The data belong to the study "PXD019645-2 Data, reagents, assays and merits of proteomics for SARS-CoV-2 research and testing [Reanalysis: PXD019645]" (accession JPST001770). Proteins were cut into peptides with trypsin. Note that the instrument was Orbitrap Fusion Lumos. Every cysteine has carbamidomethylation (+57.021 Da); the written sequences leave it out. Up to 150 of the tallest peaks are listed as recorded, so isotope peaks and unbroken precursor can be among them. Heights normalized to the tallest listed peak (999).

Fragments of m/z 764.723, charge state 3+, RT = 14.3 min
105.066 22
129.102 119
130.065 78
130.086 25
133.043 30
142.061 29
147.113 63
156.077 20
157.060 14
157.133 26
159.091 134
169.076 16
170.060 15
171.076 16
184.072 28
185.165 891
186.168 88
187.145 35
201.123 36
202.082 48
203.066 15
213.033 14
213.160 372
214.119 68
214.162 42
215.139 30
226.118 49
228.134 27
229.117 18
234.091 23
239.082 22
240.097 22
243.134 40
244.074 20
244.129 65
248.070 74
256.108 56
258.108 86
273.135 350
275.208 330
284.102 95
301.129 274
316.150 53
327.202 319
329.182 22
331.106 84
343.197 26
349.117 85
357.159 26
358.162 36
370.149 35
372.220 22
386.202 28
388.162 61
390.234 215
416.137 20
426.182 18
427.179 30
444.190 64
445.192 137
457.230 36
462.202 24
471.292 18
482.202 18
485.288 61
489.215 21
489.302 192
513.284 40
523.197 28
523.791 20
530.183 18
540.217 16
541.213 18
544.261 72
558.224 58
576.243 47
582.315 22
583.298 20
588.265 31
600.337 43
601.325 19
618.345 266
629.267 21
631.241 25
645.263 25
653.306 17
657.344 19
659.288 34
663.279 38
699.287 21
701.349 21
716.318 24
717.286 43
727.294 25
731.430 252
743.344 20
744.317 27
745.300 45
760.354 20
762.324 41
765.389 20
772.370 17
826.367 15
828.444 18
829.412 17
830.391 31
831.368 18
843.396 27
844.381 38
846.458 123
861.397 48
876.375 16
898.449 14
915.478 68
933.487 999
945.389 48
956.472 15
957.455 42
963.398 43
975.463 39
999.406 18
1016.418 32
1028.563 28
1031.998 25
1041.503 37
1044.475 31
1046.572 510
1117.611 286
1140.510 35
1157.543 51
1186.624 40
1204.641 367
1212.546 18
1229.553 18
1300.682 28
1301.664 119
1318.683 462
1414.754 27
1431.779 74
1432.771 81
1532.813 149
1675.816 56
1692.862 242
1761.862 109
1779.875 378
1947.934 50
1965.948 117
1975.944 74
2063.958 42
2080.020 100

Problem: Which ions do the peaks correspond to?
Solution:
  147.11 y1 +K
  275.21 y2 +K
  390.23 y3 +D
  489.30 y4 +V
  618.35 y5 +E
  731.43 y6 +I
  846.46 y7 +D
  933.49 y8 +S
  1046.57 y9 +I
  523.79 y9++
  1117.61 y10 +A
  1204.64 y11 +S
  1318.68 y12 +N
  1431.78 y13 +L
  1532.81 y14 +T
  1779.88 y16 +SC
  1965.95 y17 +W
  213.16 b2 +LV
  327.20 b3 +N
  513.28 b4 +W
  861.40 b7 +SCT
  129.10 y1-H2O
  130.09 y1-NH3
  372.22 y3-H2O
  471.29 y4-H2O
  600.34 y5-H2O
  601.33 y5-NH3
  828.44 y7-H2O
  915.48 y8-H2O
  1028.56 y9-H2O
  1186.62 y11-H2O
  1300.68 y12-H2O
  1301.66 y12-NH3
  1414.75 y13-NH3
  1675.82 y15-NH3
  1761.86 y16-H2O
  1947.93 y17-H2O
  1032.00 y18-NH3++
  956.47 b8-H2O
  957.46 b8-NH3
  1157.54 b10-H2O
  1229.55 b11-NH3
  185.17 a2
  485.29 a4
  184.07 int(NS-H2O)
  187.15 int(TL-CO)
  201.12 int(IS)
  202.08 int(NS)
  203.07 int(SD)
  214.12 int(VN)
  215.14 int(TL)
  228.13 int(LN)
  229.12 int(DI)
  243.13 int(IE)
  244.13 int(DK)
  248.07 int(SC)
  273.14 int(NW-CO)
  301.13 int(NW)
  316.15 int(ISD)
  329.18 int(TLN)
  331.11 int(SCT-H2O)
  343.20 int(VDK)
  349.12 int(SCT)
  358.16 int(DIE)
  370.15 int(NWS-H2O)
  386.20 int(LNSA)
  388.16 int(NWS)
  445.19 int(SDIE)
  457.23 int(DIEV)
  462.20 int(SCTL)
  489.22 int(CTLN)
  133.04 C(cam) immonium
  159.09 W immonium
  186.17 a2 isotope
  214.16 b2 isotope
  1432.77 y13 isotope

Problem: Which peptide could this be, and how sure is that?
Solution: LVNWSCTLNSAISDIEVDKK
Match confidence: 99%